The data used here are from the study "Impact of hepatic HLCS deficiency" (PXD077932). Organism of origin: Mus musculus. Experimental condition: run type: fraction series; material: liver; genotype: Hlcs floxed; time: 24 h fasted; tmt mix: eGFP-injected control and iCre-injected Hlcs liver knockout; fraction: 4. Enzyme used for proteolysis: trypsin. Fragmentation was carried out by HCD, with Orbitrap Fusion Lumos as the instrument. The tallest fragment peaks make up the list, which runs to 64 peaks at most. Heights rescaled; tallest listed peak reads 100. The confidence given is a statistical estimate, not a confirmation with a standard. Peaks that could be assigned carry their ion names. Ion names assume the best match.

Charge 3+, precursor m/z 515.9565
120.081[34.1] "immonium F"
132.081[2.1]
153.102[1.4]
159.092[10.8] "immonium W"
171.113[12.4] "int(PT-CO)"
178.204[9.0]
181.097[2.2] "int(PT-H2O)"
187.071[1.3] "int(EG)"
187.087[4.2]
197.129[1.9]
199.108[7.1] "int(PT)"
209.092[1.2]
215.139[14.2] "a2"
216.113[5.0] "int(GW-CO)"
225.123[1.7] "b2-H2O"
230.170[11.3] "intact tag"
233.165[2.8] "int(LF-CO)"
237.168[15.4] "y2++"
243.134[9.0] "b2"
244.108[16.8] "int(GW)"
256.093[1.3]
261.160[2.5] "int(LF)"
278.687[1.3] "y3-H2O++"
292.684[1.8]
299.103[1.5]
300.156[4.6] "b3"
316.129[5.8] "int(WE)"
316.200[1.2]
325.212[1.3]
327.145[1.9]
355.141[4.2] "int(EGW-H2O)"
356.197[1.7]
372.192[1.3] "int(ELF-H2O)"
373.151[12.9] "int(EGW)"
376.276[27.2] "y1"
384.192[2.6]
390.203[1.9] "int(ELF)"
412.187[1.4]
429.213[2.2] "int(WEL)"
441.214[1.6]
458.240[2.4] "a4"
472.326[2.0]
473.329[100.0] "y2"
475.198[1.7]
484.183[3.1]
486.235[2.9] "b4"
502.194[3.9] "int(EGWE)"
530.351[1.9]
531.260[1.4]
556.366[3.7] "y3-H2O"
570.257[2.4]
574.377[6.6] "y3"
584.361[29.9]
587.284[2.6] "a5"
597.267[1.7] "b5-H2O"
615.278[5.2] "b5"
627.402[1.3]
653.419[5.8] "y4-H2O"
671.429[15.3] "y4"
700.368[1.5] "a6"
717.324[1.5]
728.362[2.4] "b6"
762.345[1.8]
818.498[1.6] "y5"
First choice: LEGWELFPTPK[TMT6plex] 99%
PTMs: a TMT 6/10/11-plex tag on K11 | Molecular formula: C72[13C]4H113N14[15N]O19 | Matched intensity: 81% | From protein: NADH dehydrogenase [ubiquinone] 1 alpha subcomplex subunit 11 (Ndufa11, Q9D8B4) | Protein's organism: Mus musculus | Order not shown by the fragments: L1-E2